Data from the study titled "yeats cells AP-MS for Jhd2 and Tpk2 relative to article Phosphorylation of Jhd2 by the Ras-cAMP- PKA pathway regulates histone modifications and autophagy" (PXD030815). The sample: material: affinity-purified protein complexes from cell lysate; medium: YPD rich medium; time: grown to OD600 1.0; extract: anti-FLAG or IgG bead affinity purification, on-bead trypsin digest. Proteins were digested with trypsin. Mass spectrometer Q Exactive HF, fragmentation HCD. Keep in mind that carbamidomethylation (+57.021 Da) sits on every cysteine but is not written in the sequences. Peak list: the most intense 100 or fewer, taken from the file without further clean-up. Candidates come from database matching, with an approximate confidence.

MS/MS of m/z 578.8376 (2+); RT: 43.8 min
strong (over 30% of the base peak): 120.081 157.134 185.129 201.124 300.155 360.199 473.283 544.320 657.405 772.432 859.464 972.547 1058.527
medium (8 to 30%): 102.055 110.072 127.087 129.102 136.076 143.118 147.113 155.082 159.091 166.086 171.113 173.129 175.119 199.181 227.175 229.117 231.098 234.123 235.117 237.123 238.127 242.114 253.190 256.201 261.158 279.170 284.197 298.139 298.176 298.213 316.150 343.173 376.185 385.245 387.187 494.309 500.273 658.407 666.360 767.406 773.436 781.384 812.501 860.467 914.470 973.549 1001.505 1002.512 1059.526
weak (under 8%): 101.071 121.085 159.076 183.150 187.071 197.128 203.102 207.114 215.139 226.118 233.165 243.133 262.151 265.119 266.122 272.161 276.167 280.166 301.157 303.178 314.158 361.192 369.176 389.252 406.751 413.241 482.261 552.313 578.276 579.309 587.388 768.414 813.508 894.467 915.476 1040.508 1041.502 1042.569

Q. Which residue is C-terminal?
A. The residue is arginine (R).

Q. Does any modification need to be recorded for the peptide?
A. No.

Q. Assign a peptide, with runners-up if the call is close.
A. ALLSDLAIGGAR
ID confidence: 0.99
Not ruled out: -

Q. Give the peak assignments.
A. 175.12 -> y1; 303.18 -> y3; 360.20 -> y4; 473.28 -> y5; 544.32 -> y6; 657.41 -> y7; 772.43 -> y8; 859.46 -> y9; 972.55 -> y10; 185.13 -> b2; 298.21 -> b3; 385.25 -> b4; 500.27 -> b5; 343.17 -> y4-NH3; 482.26 -> b5-H2O; 157.13 -> a2; 143.12 -> internal-IG-CO; 171.11 -> internal-IG; 173.13 -> internal-LS-CO; 199.18 -> internal-LL-CO; 201.12 -> internal-LS; 227.18 -> internal-LL; 229.12 -> internal-DL; 298.14 -> internal-LSD-H2O; 300.16 -> internal-DLA; 316.15 -> internal-LSD; 387.19 -> internal-SDLA; 413.24 -> internal-DLAI; 301.16 -> internal-DLA iso1; 658.41 -> y7 iso1; 773.44 -> y8 iso1; 860.47 -> y9 iso1; 973.55 -> y10 iso1

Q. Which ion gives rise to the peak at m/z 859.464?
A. m/z 859.464 is due to y9, that is, the last 9 residues (SDLAIGGAR), charge 1+.

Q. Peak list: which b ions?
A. b2, b3, b4 and b5.

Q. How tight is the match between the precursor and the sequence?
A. Expected m/z 578.8379; deviation -0.5 ppm.

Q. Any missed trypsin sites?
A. No missed cleavages.